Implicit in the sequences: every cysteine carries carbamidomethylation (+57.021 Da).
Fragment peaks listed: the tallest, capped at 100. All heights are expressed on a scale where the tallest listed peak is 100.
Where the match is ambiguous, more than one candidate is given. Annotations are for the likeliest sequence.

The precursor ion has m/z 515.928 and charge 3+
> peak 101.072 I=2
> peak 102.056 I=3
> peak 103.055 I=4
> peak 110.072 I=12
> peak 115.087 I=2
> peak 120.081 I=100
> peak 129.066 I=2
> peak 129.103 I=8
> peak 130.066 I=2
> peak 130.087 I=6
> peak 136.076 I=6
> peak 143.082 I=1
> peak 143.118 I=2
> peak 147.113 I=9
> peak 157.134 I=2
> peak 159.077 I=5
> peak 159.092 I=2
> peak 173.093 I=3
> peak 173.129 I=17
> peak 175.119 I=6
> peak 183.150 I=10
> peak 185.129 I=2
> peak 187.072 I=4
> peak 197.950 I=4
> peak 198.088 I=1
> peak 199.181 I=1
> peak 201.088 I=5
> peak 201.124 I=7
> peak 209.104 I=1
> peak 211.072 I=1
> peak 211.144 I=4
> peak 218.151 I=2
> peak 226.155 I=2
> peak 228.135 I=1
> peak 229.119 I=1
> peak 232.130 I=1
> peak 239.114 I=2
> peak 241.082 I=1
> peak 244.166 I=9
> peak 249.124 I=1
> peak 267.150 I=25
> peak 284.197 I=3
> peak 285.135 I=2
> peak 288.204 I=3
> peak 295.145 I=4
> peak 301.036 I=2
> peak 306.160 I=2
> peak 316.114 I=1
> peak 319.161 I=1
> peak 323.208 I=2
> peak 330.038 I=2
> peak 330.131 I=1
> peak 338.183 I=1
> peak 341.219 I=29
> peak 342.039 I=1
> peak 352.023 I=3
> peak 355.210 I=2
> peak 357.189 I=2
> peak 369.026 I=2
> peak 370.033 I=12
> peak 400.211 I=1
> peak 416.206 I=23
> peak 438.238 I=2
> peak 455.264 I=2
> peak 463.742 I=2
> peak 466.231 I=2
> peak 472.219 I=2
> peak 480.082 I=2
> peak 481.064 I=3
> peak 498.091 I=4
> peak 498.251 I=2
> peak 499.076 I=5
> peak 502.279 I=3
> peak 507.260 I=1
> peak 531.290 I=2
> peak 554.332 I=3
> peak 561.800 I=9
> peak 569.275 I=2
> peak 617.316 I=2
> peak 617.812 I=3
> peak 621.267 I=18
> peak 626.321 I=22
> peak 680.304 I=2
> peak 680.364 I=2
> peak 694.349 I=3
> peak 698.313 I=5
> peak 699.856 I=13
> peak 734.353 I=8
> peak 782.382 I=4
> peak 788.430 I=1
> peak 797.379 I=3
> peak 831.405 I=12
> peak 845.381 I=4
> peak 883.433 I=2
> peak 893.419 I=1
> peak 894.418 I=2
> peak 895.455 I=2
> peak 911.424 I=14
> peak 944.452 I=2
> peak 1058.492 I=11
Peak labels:
  147.113 y1 +K
  244.166 y2 +P
  341.219 y3 +P
  455.264 y4 +N
  228.135 y4^2+
  554.332 y5 +V
  895.455 y8 +PED
  561.800 y10^2+ +AR
  626.321 y11^2+ +E
  699.856 y12^2+ +F
  295.145 b2 +FF
  129.103 y1-H2O
  130.087 y1-NH3
  226.155 y2-H2O
  323.208 y3-H2O
  438.238 y4-NH3
  617.316 y11-H2O^2+
  617.812 y11-NH3^2+
  267.150 a2
  173.093 internal EA-CO
  201.088 internal EA
  357.189 internal EAR
  102.056 immonium E
  120.081 immonium F
Top hit: FFEARPEDVNPPK (prob. 99%)
Formula: C71H104N18O21; Bond coverage: 9 of 12; Protein match: SH3 and PX domain-containing protein 2A (SH3PXD2A, Q5TCZ1); Species: Homo sapiens; Measured neutral mass: 1544.762 Da; Order taken from the database: A4-R5, P6-D8

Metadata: The sample was sourced from Homo sapiens. The sample: material: saliva; clinical group: healthy; fraction: 1. Proteins were digested with trypsin. Acquired with HCD fragmentation.